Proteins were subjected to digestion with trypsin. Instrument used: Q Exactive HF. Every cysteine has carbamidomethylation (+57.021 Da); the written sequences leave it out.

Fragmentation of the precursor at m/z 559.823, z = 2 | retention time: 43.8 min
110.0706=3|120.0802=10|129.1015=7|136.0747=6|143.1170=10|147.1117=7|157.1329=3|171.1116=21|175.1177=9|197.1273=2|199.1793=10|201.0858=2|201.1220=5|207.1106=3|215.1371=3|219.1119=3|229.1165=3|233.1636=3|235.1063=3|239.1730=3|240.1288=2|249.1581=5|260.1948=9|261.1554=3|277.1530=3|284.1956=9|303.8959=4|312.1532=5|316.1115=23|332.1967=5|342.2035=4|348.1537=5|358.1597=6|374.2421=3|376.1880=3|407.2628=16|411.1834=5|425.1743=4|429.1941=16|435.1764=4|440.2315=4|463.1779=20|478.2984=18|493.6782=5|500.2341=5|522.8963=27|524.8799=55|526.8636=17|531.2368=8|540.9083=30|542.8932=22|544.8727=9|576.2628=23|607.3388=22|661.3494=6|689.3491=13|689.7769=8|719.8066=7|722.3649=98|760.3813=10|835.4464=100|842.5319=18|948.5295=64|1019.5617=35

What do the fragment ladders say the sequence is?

The uncharged mass of the precursor at m/z 559.823 (2+) is 1117.631 Da.

y series (read from the C-terminus; start 19.018, water plus a proton):
y1 147.1117: +128.0939 = K
y2 260.1948: +113.0831 = L/I
y3 407.2628: +147.0680 = F
y4 478.2984: +71.0356 = A
y5 607.3388: +129.0404 = E
y6 722.3649: +115.0261 = D
y7 835.4464: +113.0815 = L/I
y8 948.5295: +113.0831 = L/I
y9 1019.5617: +71.0322 = A
Subtracting the last y ion from MH+: 99.08 = V

Reading from the N-terminal end, the b series starts at a proton (1.007):
b2 171.1116: +170.1043 = perhaps A + V, or G + L/I (order unknown)
b3 284.1956: +113.0840 = L/I

The assignment is VALLDEAFLK, and calculation gives its mass as 1117.638 Da. Telling L from I takes more than these masses.

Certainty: 0.99
Labelled peaks: 147.1117: y1; 260.1948: y2; 407.2628: y3; 478.2984: y4; 607.3388: y5; 722.3649: y6; 835.4464: y7; 948.5295: y8; 1019.5617: y9; 171.1116: b2; 284.1956: b3; 129.1015: y1-H2O; 143.1170: a2; 201.0858: internal-EA; 201.1220: internal-LD-CO; 219.1119: internal-AF; 229.1165: internal-LD; 233.1636: internal-FL-CO; 261.1554: internal-FL; 316.1115: internal-DEA; 332.1967: internal-AFL; 348.1537: internal-EAF; 358.1597: internal-LDE; 429.1941: internal-LDEA; 463.1779: internal-DEAF; 120.0802: imm(F)